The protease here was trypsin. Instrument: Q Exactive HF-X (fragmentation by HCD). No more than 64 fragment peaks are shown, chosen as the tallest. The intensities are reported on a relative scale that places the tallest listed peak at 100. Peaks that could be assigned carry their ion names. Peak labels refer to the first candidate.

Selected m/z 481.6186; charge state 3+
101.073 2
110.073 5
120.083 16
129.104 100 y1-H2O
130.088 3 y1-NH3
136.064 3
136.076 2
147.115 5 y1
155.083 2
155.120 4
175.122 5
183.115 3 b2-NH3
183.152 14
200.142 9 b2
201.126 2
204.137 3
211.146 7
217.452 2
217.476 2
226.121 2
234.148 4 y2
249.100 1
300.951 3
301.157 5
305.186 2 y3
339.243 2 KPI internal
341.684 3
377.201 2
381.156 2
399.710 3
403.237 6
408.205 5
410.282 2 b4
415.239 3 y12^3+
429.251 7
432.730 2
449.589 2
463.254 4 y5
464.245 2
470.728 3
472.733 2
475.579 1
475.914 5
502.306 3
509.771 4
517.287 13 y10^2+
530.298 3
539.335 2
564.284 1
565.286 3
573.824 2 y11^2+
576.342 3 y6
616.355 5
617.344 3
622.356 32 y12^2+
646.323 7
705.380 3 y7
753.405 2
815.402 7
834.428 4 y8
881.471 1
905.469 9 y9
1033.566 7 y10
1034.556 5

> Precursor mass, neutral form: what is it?
Result 1441.834 Da; calc: (m/z − 1.00728) × 3.

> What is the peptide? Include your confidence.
{"AKPIKAEEISAASK": "almost certain"}